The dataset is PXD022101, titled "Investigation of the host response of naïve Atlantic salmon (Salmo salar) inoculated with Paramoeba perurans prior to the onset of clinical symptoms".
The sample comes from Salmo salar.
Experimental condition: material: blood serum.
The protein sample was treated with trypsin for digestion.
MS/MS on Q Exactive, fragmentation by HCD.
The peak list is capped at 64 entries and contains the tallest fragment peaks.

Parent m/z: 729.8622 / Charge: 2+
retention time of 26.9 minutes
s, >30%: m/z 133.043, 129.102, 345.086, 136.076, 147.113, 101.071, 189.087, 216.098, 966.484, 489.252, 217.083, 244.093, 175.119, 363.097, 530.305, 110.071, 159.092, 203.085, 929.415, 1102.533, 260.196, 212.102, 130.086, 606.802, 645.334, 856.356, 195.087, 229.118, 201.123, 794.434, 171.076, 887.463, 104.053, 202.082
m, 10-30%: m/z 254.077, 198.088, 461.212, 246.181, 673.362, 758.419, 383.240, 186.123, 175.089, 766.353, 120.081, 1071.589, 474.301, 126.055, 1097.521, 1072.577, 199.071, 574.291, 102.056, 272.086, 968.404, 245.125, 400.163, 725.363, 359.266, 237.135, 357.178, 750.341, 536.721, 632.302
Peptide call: IDQSQEIDFHVK
Confidence: firm, 99%
Alternatives: n/a
Formula: C64H99N17O22
Calculated mass: 1457.7151 Da
Precursor error: -3.6 ppm
Matched intensity: 31%
Bonds covered: 9 of 11
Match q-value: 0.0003
Source protein: Inter-alpha-trypsin inhibitor heavy chain H3 isoform X1 (LOC106583443, A0A1S3P657)
Position in protein: 58-69
Taxon: Salmo salar
Neutral mass: 1457.710 Da
What each peak is: y1+ = 147.113, y2+ = 246.181, y3+ = 383.240, y4+ = 530.305, y5+ = 645.334, y6+ = 758.419, y7+ = 887.463, b2+ = 229.118, b3+ = 357.178, b8+ = 929.415, y1-H2O+ = 129.102, y1-NH3+ = 130.086, y10-H2O++ = 606.802, a2+ = 201.123, internal-DFH = 400.163, immonium Q = 101.071, immonium E = 102.056, immonium H = 110.071, immonium F = 120.081